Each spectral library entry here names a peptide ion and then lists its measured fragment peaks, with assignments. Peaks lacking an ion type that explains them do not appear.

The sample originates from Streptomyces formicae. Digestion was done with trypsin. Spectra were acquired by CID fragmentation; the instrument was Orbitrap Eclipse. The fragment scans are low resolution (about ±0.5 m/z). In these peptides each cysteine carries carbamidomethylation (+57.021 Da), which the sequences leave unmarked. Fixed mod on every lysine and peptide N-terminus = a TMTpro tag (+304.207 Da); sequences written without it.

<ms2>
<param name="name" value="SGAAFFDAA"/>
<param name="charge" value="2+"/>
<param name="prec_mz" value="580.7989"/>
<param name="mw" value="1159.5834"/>
<mz_values>276.15 405.15 423.14 570.34 571.89 591.31 738.44 739.29 885.56 1000.57</mz_values>
<intensity_values>152 173 256 192 999 347 758 77 437 430</intensity_values>
<ann>"y3" "y4-18" "y4" "y5" "parent-18^2+" "b4" "b5" "b5 M+1" "b6" "b7"</ann>
</ms2>
Posterior probability: 0.99

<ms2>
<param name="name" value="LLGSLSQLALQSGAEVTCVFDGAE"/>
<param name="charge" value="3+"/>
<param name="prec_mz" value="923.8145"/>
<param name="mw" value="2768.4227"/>
<mz_values>391.16 538.28 637.37 758.94 788.62 797.36 798.40 822.99 875.49 886.98 898.33 899.29 937.03 979.40 987.55 997.41 1116.65 1126.50 1187.73 1188.75 1190.12 1248.13 1254.47 1300.83 1301.86 1428.93 1429.83</mz_values>
<intensity_values>237 287 249 648 217 416 241 489 999 319 677 375 603 281 956 215 409 200 413 299 225 207 200 336 321 257 223</intensity_values>
<ann>"y4" "y5" "y6" "b12^2+" "b5" "y7" "y7 M+1" "b14^2+" "b6" "b15^2+" "y8" "y8 M+1" "b16^2+" "y9-18" "b17^2+" "y9" "b8 or b19^2+" "y10" "b9" "b9 M+1" "b20^2+" "b21^2+" "y12" "b10" "b10 M+1" "b11" "b11 M+1"</ann>
</ms2>
Posterior probability: 0.99

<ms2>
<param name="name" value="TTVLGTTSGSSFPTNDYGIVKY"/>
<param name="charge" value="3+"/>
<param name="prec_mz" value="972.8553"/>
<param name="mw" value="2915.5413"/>
<mz_values>606.43 614.44 615.39 713.58 714.50 719.47 737.40 811.38 877.55 883.60 978.62 1046.04 1065.65 1102.52 1152.13 1161.69 1209.67 1296.73 1297.76 1425.82 1443.80 1444.80 1473.86</mz_values>
<intensity_values>160 537 148 999 263 151 399 155 117 160 67 65 78 137 117 68 116 133 111 112 472 425 477</intensity_values>
<ann>"b3" "y2" "y2 M+1" "y3" "y3 M+1" "b4" "y10^2+" "y11^2+" "b6" "y5" "b7" "b18^2+" "b8" "b19^2+" "b20^2+" "y7" "b10" "b11" "b11 M+1" "b12-18" "b12" "b12 M+1" "y10"</ann>
</ms2>
Posterior probability: 0.99

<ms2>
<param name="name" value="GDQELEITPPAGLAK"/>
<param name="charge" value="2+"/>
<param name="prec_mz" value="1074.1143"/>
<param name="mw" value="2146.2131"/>
<mz_values>451.34 477.31 522.40 605.32 635.57 692.49 693.32 734.35 735.22 763.56 847.48 848.42 860.55 940.60 948.58 957.67 976.53 1058.70 1059.64 1089.58 1171.74 1172.64 1190.65 1300.84 1413.74 1654.01 1654.98 1671.00</mz_values>
<intensity_values>66 111 82 25 24 85 25 101 24 22 103 67 79 22 22 999 270 290 216 175 82 275 646 55 24 37 40 31</intensity_values>
<ann>"y1" "b2" "y2" "b3" "y3" "y4" "y4 M+1" "b4" "b4 M+1" "y5" "b5" "b5 M+1" "y6" "y7-17" "a6" "y7" "b6" "y8" "y8 M+1" "b7" "y9" "b8-18" "b8" "y10" "y11" "y13-17" "y13-17 M+1" "y13"</ann>
</ms2>
Posterior probability: 0.99